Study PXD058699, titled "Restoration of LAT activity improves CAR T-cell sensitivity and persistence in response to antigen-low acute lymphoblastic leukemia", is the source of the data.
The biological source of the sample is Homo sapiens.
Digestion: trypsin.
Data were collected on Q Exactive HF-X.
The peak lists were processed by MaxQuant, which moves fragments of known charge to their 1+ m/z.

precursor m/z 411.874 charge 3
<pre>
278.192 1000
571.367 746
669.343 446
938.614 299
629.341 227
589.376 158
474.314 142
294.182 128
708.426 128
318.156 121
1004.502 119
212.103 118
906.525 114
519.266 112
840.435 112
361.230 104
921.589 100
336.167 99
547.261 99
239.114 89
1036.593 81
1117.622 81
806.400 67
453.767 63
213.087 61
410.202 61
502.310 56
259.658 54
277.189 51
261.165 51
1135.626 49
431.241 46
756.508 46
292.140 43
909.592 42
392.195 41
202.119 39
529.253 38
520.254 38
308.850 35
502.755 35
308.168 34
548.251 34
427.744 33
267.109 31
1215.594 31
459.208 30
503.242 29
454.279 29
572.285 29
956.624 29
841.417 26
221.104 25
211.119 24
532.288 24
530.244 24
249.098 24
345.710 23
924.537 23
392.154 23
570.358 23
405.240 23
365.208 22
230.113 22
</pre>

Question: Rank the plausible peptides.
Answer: QTPTHPLT[Phospho]PR[Label:13C(6)]
Match probability: 0.99

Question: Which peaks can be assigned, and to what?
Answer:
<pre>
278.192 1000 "y2"
571.367 746 "y5-H3PO4"
669.343 446 "y5"
938.614 299 "?"
629.341 227 "?"
589.376 158 "?"
474.314 142 "y4-H3PO4"
294.182 128 "?"
708.426 128 "y6-H3PO4"
318.156 121 "int(PTH-H2O)"
1004.502 119 "y8"
212.103 118 "b2-H2O"
906.525 114 "y8-H3PO4"
519.266 112 "?"
840.435 112 "?"
361.230 104 "y3-H3PO4"
921.589 100 "?"
336.167 99 "int(PTH)"
547.261 99 "b5-H2O"
239.114 89 "int(TH)"
1036.593 81 "?"
1117.622 81 "?"
806.400 67 "y6"
453.767 63 "y8-H3PO4(2+)"
213.087 61 "b2-NH3"
410.202 61 "b4-H2O"
502.310 56 "?"
259.658 54 "?"
277.189 51 "?"
261.165 51 "y2-NH3"
1135.626 49 "?"
431.241 46 "?"
756.508 46 "?"
292.140 43 "?"
909.592 42 "?"
392.195 41 "?"
202.119 39 "a2"
529.253 38 "?"
520.254 38 "?"
308.850 35 "?"
502.755 35 "y8(2+)"
308.168 34 "?"
548.251 34 "b5-NH3"
427.744 33 "?"
267.109 31 "?"
1215.594 31 "?"
459.208 30 "y3"
503.242 29 "?"
454.279 29 "?"
572.285 29 "y4"
956.624 29 "?"
841.417 26 "?"
221.104 25 "y3-H2O(2+)"
211.119 24 "int(TH-CO)"
532.288 24 "?"
530.244 24 "?"
249.098 24 "?"
345.710 23 "?"
924.537 23 "?"
392.154 23 "?"
570.358 23 "?"
405.240 23 "y7-H3PO4(2+)"
365.208 22 "?"
230.113 22 "b2"
</pre>